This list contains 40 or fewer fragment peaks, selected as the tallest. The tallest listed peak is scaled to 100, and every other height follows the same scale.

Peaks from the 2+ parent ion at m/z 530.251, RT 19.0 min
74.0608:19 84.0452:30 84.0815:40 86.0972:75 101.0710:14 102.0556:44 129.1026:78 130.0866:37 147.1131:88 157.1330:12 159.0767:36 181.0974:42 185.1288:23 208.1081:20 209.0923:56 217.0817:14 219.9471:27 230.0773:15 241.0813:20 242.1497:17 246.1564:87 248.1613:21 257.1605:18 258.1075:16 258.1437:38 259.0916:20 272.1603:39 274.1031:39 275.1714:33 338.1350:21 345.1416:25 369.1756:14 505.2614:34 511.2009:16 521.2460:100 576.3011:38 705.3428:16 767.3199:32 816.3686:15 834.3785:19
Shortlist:
1. QPEEATEQK [secure]
Modifications: none | Calculated monoisotopic mass: 1058.4880 Da | Bonds covered: 6 of 8 | Precursor neutral mass: 1058.487 Da
Annotation:
| m/z | ion |
|---|---|
| 74.0608 | T immonium |
| 84.0452 | E-H2O immonium |
| 84.0815 | K-NH3 immonium |
| 101.0710 | a1+ |
| 102.0556 | E immonium |
| 129.1026 | y1-H2O+ |
| 130.0866 | y1-NH3+ |
| 147.1131 | y1+ |
| 208.1081 | b2-H2O+ |
| 209.0923 | b2-NH3+ |
| 241.0813 | EE-H2O internal |
| 257.1605 | y2-H2O+ |
| 258.1075 | EQ internal |
| 258.1437 | y2-NH3+ |
| 259.0916 | EE internal |
| 275.1714 | y2+ |
| 338.1350 | b3-NH3+ |
| 505.2614 | y4+ |
| 521.2460 | precursor-H2O++ |
| 576.3011 | y5+ |
| 705.3428 | y6+ |
| 767.3199 | b7-H2O+ |
| 816.3686 | y7-H2O+ |
| 834.3785 | y7+ |

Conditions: Sample source (organism): Drosophila melanogaster. Sample conditions: material: flight muscle. Proteins were cut into peptides with trypsin. The instrument was Q Exactive HF, and the fragmentation method was HCD.